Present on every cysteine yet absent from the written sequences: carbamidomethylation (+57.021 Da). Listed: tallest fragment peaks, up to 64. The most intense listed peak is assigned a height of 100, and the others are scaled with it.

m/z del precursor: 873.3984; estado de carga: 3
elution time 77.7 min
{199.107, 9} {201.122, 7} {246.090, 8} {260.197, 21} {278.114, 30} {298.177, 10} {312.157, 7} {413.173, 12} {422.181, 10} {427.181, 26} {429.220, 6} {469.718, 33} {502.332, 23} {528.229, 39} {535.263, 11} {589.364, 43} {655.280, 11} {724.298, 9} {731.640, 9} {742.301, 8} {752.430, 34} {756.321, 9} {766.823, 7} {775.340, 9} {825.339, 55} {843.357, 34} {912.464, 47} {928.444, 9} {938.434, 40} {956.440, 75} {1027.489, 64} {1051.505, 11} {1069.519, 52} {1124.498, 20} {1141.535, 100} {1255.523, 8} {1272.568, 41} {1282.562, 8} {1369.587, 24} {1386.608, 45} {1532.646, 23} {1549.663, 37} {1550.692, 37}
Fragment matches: y8 = 1141.535 | b9 = 956.440 | y7 = 1027.489 | b8-H2O = 825.339 | b10 = 1069.519 | y6 = 912.464 | y10 = 1386.608 | y4 = 589.364 | y9 = 1272.568 | b9-H2O = 938.434 | b5 = 528.229 | y11 = 1549.663 | y5 = 752.430 | b8 = 843.357 | int(YN) = 278.114 | int(PVDD) = 427.181 | y10-NH3 = 1369.587 | y11-NH3 = 1532.646 | y3 = 502.332 | y2 = 260.197 | y8-NH3 = 1124.498 | b10-H2O = 1051.505 | b3 = 298.177 | b7 = 756.321 | b2 = 199.107 | a9 = 928.444 | y11 2+ = 775.340 | int(NM) = 246.090 | y9-NH3 = 1255.523 | int(SL) = 201.122 | y11-NH3 2+ = 766.823 | int(PVD) = 312.157
Possible sequences:
1. TPVDDPMSLLYNMNDCYSK(gg)LK	confident
PTMs: a diglycine remnant of ubiquitin on K19
Share of listed intensity explained: 86%
Bond coverage: 16 of 20
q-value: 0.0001
Species: Mus musculus
Observed mass: 2617.173 Da

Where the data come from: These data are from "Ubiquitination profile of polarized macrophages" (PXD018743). Organism(s): Mus musculus. Conditions of this sample: material: macrophages; treatment: vehicle (PBS); extract: K-ε-GG ubiquitin remnant peptide enrichment. Digest: trypsin. MS2 spectra: HCD, acquired on Q Exactive.